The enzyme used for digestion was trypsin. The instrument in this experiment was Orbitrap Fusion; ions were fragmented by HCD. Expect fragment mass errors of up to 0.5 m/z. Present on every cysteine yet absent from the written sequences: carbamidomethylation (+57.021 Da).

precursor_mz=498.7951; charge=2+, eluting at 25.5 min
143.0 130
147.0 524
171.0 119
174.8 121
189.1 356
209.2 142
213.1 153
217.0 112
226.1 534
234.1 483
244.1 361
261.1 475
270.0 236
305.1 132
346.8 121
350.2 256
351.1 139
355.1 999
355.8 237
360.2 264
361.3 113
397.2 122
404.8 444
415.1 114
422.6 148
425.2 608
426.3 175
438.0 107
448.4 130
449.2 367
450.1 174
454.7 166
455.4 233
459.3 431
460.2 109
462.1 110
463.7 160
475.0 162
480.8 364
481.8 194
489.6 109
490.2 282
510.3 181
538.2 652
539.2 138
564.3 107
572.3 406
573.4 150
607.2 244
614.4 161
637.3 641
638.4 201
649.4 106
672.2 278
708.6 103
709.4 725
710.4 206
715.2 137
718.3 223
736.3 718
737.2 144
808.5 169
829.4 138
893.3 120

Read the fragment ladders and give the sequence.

The neutral mass is 995.576 Da for the 2+ precursor at m/z 498.7951.

y ladder as read from the C-terminus, with water plus a proton (19.018) as the base:
y1 147.0: +128.0 = K/Q
y2 261.1: +114.1 = N
y3 360.2: +99.1 = V
y4 459.3: +99.1 = V
y5 572.3: +113.0 = L/I
y6 709.4: +137.1 = H
y7 808.5: +99.1 = V
Delta (MH+ - last y): 188.1 = perhaps G + M, or S + T (order unknown)

Take a proton (1.007) as the start and read the b series from the N-terminus:
b2 189.1: +188.1 = perhaps G + M, or S + T (order unknown)
b4 425.2: +236.1 = perhaps H + V (order unknown)
b5 538.2: +113.0 = L/I
b6 637.3: +99.1 = V
b7 736.3: +99.0 = V
Last b -> MH+ - H2O (whole peptide): 242.3 = perhaps E + L/I, or K/Q + N (order unknown)

So far the sequence reads {188.1}VHLVVN(K/Q), with masses in place of the unread parts. L = Leu or Ile.

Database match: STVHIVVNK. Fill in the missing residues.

188.1 = ST (calculated 188.080)
Calculated mass 995.576 Da; observed 995.576 Da.

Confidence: 99%
Fragment ions: y1 (147.0); b2-H2O (171.0); b2 (189.1); y2 (261.1); b3-H2O (270.0); y6++ (355.1); y3 (360.2); a4 (397.2); y7++ (404.8); b4 (425.2); b4 isotope (426.3); y8++ (455.4); y4 (459.3); y4 isotope (460.2); b5 (538.2); b5 isotope (539.2); y5 (572.3); y5 isotope (573.4); b6 (637.3); b6 isotope (638.4); y6 (709.4); y6 isotope (710.4); b7-H2O (718.3); b7 (736.3); b7 isotope (737.2); y7 (808.5)